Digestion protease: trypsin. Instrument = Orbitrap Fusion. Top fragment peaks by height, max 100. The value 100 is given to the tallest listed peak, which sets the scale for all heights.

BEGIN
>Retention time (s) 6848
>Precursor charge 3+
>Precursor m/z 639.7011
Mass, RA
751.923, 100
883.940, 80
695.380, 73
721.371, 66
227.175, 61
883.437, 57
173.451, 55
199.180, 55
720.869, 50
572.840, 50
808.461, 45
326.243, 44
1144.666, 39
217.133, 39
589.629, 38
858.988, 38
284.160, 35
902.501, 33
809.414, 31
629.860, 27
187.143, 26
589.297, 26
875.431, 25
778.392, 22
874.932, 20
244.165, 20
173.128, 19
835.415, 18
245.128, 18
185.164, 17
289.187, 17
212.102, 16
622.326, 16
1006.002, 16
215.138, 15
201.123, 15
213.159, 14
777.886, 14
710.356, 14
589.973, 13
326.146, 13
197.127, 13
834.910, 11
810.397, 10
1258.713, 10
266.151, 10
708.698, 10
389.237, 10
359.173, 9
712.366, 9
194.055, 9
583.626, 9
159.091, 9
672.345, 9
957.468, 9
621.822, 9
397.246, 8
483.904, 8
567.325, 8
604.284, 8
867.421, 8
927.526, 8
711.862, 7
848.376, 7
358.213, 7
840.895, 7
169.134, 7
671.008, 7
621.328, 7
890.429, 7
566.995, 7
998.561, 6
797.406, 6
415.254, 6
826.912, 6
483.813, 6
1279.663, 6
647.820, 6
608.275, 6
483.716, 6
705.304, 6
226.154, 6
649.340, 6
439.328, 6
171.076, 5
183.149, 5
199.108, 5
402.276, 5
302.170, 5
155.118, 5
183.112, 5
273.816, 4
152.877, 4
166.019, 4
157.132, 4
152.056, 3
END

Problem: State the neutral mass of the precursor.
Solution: Applying (m/z − 1.00728) × 3 yields 1916.081 Da.

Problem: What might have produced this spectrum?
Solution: LSTLLMNPGFKEALIAAK (confident, 99%)

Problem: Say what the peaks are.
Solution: y14 2+ (751.923) | y13 2+ (695.380) | y11 2+ (572.840) | y15 2+ (808.461) | y11 (1144.666) | y16 2+ (858.988) | b3-H2O (284.160) | y17 2+ (902.501) | y12 2+ (629.860) | a2 (173.128) | y3 (289.187) | b2 (201.123) | y12 (1258.713) | internal LMN (359.173) | b4-H2O (397.246) | internal LLM (358.213) | b4 (415.254) | b3 (302.170) | b2-H2O (183.112)

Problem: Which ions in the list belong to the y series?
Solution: y3, y11, y12, y13, y14, y15, y16 and y17.

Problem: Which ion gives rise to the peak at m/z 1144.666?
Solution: The signal at m/z 1144.666 is annotated y11: the last 11 residues (PGFKEALIAAK), charge 1+.

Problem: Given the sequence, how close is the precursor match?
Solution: The calculated m/z equals 639.7008; accordingly, the error equals +0.5 ppm.